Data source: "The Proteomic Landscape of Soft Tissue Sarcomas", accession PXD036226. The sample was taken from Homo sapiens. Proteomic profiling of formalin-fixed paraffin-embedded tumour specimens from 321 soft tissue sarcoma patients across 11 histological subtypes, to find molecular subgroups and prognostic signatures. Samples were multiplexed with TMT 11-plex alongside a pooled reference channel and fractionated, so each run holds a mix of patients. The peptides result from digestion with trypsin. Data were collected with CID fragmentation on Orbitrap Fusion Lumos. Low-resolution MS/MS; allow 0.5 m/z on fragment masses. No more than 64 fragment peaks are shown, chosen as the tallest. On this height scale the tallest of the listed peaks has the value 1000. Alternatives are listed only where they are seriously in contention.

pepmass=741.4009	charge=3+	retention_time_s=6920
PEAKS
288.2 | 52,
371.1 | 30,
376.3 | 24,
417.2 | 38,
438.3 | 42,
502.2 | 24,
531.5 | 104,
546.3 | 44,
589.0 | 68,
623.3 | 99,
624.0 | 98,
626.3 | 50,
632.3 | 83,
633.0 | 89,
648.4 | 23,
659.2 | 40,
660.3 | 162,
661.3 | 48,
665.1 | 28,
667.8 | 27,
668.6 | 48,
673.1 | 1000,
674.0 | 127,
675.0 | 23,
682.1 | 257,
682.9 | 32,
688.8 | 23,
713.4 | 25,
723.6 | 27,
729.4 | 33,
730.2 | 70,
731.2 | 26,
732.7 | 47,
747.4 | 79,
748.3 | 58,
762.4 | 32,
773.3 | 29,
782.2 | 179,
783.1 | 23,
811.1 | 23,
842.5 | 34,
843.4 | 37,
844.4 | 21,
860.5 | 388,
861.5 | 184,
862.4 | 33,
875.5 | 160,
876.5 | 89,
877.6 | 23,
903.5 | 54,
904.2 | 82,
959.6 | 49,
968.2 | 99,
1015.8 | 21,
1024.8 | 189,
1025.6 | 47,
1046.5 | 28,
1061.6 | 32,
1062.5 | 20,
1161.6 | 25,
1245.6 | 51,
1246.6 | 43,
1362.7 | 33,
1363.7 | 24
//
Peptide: [TMT6plex]-LTGFNIWDSVLSNEEIR - very high, 99%
Calculated monoisotopic mass: 2221.1582 Da
Error: +10.2 ppm
Explained intensity: 68%
Bond coverage: 13 of 16
Neutral mass: 2221.181 Da
Residues whose order the peaks leave open: L1-F4
Assigned peaks:
288.2	y2
417.2	y3
531.5	b7++
546.3	y4
623.3	b9-H2O++
632.3	b9++
648.4	b4
660.3	y5
661.3	y5 13C
673.1	b10-H2O++
682.1	b10++
747.4	y6
762.4	b5
782.2	b12++
842.5	y7-H2O
843.4	y7-NH3
844.4	y7-NH3 13C
860.5	y7
875.5	b6
876.5	b6 13C
903.5	b14++
968.2	b15++
1024.8	b16++
1046.5	y9
1061.6	b7
1062.5	b7 13C
1161.6	y10
1245.6	b9-H2O
1362.7	b10
1363.7	b10 13C